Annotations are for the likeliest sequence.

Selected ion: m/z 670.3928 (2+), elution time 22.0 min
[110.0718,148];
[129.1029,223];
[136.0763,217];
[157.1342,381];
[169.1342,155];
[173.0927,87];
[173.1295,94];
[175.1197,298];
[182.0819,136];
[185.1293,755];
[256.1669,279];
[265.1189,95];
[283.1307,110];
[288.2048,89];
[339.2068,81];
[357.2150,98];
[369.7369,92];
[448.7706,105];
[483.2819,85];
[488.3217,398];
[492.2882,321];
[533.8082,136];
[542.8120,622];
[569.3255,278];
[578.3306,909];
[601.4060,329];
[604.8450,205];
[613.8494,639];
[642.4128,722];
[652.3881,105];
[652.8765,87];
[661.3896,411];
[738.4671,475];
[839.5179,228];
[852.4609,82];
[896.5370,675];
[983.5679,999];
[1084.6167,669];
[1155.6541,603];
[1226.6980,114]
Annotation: 175.1197 is y1 +R, 288.2048 is y2 +L, 488.3217 is y4 +SL, 601.4060 is y5 +L, 738.4671 is y6 +H, 369.7369 is y6^2+, 839.5179 is y7 +T, 896.5370 is y8 +G, 448.7706 is y8^2+, 983.5679 is y9 +S, 492.2882 is y9^2+, 1084.6167 is y10 +T, 542.8120 is y10^2+, 1155.6541 is y11 +A, 578.3306 is y11^2+, 1226.6980 is y12 +A, 613.8494 is y12^2+, 185.1293 is b2 +LA, 256.1669 is b3 +A, 357.2150 is b4 +T, 852.4609 is b9, 483.2819 is y9-H2O^2+, 533.8082 is y10-H2O^2+, 569.3255 is y11-H2O^2+, 604.8450 is y12-H2O^2+, 339.2068 is b4-H2O, 157.1342 is a2, 661.3896 is precursor-H2O^2+, 173.0927 is internal AT, 110.0718 is H immonium
Sequence: LAATSGTHLSLLR
Reliability: near certain
Mods: none
Chemical formula: C58H102N18O18
Monoisotopic mass: 1338.7619 Da
Precursor mass error: +6.8 ppm
Bond coverage: 11 of 12
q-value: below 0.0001
Protein's organism: Nitratidesulfovibrio vulgaris
Precursor neutral mass: 1338.771 Da
Residues the ladder does not order: S10-L11

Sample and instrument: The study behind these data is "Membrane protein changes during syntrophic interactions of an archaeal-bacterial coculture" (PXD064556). The study covers Nitratidesulfovibrio vulgaris str. Hildenborough and Methanococcus maripaludis S2. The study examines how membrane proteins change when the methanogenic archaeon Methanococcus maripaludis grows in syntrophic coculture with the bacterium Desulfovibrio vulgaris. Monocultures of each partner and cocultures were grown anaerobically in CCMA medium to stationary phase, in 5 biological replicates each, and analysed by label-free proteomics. Sample details: material: whole cells; medium: CCMA medium, anaerobic, 37 °C; time: stationary phase. Digestion enzyme: trypsin. MS/MS on Orbitrap Exploris 480, fragmentation by HCD.